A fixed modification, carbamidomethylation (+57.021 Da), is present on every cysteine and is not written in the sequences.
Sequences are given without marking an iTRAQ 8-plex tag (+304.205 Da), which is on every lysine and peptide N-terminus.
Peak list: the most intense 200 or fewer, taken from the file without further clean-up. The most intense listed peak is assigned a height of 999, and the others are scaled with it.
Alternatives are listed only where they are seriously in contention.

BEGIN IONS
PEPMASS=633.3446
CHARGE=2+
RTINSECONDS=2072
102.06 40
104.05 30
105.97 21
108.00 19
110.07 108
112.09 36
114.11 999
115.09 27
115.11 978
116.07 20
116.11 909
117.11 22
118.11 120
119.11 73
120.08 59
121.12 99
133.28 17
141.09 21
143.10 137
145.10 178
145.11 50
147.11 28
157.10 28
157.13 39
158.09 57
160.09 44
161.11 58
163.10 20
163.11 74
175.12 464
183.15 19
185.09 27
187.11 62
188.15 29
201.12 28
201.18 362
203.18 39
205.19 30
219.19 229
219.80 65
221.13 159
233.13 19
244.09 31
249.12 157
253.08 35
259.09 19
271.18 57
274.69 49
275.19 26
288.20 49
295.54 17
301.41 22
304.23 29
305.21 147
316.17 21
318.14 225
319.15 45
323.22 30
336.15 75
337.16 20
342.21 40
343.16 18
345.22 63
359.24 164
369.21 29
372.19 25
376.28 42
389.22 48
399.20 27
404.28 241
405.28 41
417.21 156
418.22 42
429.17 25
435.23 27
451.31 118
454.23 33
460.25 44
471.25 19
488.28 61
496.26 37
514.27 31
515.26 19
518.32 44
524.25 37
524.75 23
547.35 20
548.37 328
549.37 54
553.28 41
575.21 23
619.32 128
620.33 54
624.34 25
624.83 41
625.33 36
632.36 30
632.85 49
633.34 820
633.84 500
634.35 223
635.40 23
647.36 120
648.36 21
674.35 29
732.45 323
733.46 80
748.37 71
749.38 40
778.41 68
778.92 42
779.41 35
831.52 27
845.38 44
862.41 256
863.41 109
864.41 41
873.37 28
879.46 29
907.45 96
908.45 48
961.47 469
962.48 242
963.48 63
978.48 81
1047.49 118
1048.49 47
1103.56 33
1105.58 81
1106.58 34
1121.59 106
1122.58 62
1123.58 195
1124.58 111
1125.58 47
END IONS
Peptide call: VNEMEAIR, probability 0.99
Modifications: only the fixed ones | Elemental formula: C46[13C]7H92N15[15N]O17S | Calculated mass: 1264.6752 Da | Error: -0.5 ppm | Matched intensity: 53% | Backbone bonds with an ion: 7 of 7 | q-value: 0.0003 | Protein match: UBC core domain-containing protein (C7M84_007144, A0A3R7ML74) | Taxon: Penaeus vannamei | Order not shown by the fragments: none
Explained peaks:
| m/z | ion |
|---|---|
| 102.06 | imm E |
| 104.05 | imm M |
| 112.09 | imm R-NH3 |
| 114.11 | reporter ion |
| 115.11 | reporter ion |
| 116.11 | reporter ion |
| 117.11 | reporter ion |
| 118.11 | reporter ion |
| 119.11 | reporter ion |
| 121.12 | reporter ion |
| 158.09 | y1-NH3+ |
| 175.12 | y1+ |
| 271.18 | y2-NH3+ |
| 288.20 | y2+ |
| 342.21 | y3-NH3+ |
| 359.24 | y3+ |
| 376.28 | a1+ |
| 404.28 | b1+ |
| 405.28 | b1+ isotope |
| 471.25 | y4-NH3+ |
| 488.28 | y4+ |
| 518.32 | b2+ |
| 619.32 | y5+ |
| 624.34 | prec-H2O++ |
| 624.83 | prec-NH3++ |
| 625.33 | prec-NH3++ isotope |
| 633.34 | prec++ |
| 633.84 | prec++ isotope |
| 634.35 | prec++ 2nd isotope |
| 647.36 | b3+ |
| 748.37 | y6+ |
| 778.41 | b4+ |
| 779.41 | b4+ isotope |
| 845.38 | y7-NH3+ |
| 862.41 | y7+ |
| 863.41 | y7+ isotope |
| 864.41 | y7+ 2nd isotope |
| 907.45 | b5+ |
| 908.45 | b5+ isotope |
| 978.48 | b6+ |

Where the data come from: Sampled organism(s): Penaeus vannamei. Experimental condition: material: hepatopancreas; treatment: white spot syndrome virus infection; time: 12 h post infection. Cleavage enzyme: trypsin. Measurements were performed with Q Exactive HF as the instrument.